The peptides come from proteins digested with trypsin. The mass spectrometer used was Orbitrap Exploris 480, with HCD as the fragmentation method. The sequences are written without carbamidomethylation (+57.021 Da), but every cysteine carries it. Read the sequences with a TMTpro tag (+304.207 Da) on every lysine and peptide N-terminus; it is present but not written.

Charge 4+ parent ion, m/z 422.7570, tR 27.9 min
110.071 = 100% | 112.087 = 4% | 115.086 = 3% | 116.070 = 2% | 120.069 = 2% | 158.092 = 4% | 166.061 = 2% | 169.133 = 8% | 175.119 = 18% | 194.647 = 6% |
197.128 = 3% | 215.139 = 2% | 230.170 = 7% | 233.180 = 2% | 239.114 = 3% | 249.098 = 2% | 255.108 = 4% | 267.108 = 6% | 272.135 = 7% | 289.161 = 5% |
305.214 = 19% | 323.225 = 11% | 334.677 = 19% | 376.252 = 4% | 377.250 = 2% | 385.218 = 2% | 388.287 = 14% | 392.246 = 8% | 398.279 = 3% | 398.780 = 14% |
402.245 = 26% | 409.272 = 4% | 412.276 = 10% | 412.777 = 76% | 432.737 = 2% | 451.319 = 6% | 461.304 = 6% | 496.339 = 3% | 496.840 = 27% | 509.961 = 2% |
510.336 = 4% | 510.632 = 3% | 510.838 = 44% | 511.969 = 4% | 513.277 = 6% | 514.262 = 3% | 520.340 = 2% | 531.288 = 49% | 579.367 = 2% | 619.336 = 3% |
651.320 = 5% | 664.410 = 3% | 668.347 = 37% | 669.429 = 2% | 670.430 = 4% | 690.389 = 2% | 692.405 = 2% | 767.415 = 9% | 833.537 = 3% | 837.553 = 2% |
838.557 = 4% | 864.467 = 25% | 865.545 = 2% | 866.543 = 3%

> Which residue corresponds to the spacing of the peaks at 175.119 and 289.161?
For a gap of 114.042, the match is asparagine (N), with residue mass 114.043.

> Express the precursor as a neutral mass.
1686.999 Da. Working: subtract the proton mass 1.00728 from the m/z, then multiply by 4.

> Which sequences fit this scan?
SKPVHELNR - secure, 99%

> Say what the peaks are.
y1 = 175.119 | y2 = 289.161 | y3 = 402.245 | y4 = 531.288 | y5 = 668.347 | y5(2+) = 334.677 | y6 = 767.415 | y7 = 864.467 | y7(2+) = 432.737 | b1 = 392.246 | b2(2+) = 412.777 | b3(2+) = 461.304 | b4(2+) = 510.838 | b5(2+) = 579.367 | y1-NH3 = 158.092 | y2-NH3 = 272.135 | y3-NH3 = 385.218 | y4-H2O = 513.277 | y4-NH3 = 514.262 | y5-NH3 = 651.320 | internal-PV-CO = 169.133 | internal-PV = 197.128 | internal-HE-CO = 239.114 | internal-HE-H2O = 249.098 | internal-HE = 267.108 | immonium H = 110.071 | immonium R-NH3 = 112.087 | intact tag = 305.214

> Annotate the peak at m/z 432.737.
The signal at m/z 432.737 corresponds to y7(2+), namely the last 7 residues (PVHELNR), charge 2+.

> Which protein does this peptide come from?
Matrix Gla protein (MGP, P08493), residues 62 to 70.

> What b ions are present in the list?
b1, b2, b3, b4 and b5.

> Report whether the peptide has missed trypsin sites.
No.